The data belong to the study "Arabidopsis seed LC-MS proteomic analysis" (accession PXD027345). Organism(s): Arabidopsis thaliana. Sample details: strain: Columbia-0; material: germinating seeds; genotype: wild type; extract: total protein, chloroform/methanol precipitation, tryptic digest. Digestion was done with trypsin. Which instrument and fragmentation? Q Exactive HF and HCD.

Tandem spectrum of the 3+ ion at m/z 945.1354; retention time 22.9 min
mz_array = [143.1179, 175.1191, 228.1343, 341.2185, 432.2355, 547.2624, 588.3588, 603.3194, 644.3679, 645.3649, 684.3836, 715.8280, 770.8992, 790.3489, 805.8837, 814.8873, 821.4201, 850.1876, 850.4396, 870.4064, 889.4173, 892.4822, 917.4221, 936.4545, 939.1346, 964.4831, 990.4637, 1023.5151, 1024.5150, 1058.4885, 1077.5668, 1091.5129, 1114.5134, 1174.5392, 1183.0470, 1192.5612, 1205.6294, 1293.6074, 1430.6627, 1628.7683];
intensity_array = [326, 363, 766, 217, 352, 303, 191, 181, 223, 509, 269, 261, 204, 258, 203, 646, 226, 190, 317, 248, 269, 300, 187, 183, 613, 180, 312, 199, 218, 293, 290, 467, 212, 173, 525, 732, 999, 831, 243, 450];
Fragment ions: 175.12 -> y1 +R; 432.24 -> y3 +AW; 547.26 -> y4 +D; 790.35 -> y6 +QD; 889.42 -> y7 +V; 990.46 -> y8 +T; 1091.51 -> y9 +T; 1192.56 -> y10 +T; 1293.61 -> y11 +T; 1430.66 -> y12 +H; 1628.77 -> y14 +PT; 814.89 -> y14^2; 1114.51 -> y19^2; 1183.05 -> y20^2 +H; 228.13 -> b2 +(cam)-IG; 341.22 -> b3 +L; 850.44 -> b7; 964.48 -> b8 +N; 1077.57 -> b9 +I; 1205.63 -> b10 +Q; 603.32 -> b10^2; 770.90 -> b13^2 +PTH; 821.42 -> b14^2 +T; 1174.54 -> y10-H2O; 805.88 -> y14-H2O^2; 870.41 -> y15-NH3^2; 588.36 -> b5-H2O; 143.12 -> a1; 939.13 -> parent-H2O^3
Rank 1: (cam)-IGLKHEDNIQPTHTTTTVQDDAWR
Assignment confidence: medium
Measured neutral mass: 2832.384 Da